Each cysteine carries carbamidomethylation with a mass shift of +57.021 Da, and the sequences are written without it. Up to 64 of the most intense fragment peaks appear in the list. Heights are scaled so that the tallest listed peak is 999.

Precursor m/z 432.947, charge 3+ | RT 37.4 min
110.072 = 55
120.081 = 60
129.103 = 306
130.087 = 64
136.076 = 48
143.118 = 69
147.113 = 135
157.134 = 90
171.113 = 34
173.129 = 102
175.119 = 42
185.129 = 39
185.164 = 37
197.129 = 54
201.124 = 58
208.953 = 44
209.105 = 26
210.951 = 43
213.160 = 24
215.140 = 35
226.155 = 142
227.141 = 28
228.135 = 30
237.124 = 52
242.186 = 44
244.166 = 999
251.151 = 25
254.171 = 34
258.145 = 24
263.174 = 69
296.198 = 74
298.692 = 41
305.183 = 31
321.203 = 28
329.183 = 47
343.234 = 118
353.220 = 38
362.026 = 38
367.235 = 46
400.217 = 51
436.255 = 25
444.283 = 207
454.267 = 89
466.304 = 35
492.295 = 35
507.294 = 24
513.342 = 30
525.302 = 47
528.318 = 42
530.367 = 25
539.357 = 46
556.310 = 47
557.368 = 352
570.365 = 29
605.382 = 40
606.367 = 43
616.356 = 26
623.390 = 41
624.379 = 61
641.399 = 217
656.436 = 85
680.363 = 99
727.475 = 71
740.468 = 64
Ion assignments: 129.103 is y1-H2O, 130.087 is y1-NH3, 143.118 is int(AV-CO), 147.113 is y1, 171.113 is int(AV), 173.129 is int(TV-CO), 185.164 is int(VL-CO), 197.129 is int(VP), 201.124 is int(TV), 213.160 is int(VL), 215.140 is int(LT), 226.155 is y2-H2O, 227.141 is y2-NH3, 228.135 is int(VQ), 242.186 is b2, 244.166 is y2, 321.203 is b6++, 329.183 is int(TVQ), 343.234 is b3, 400.217 is int(TVQA), 444.283 is y4, 539.357 is y5-H2O, 557.368 is y5, 570.365 is b5, 623.390 is b6-H2O, 624.379 is b6-NH3, 641.399 is b6, 656.436 is y6, 727.475 is y7, 740.468 is b7
What it could be:
1. LKTVQAVLTVPK, probability 99%
Modified residues: none
Molecular formula: C60H109N15O16
Protein: Pigment epithelium-derived factor (SERPINF1, P36955)
Position in protein: 305-316
Organism: Homo sapiens
Observed mass: 1295.819 Da

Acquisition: The origin of the sample is Homo sapiens. Fragmentation used: HCD.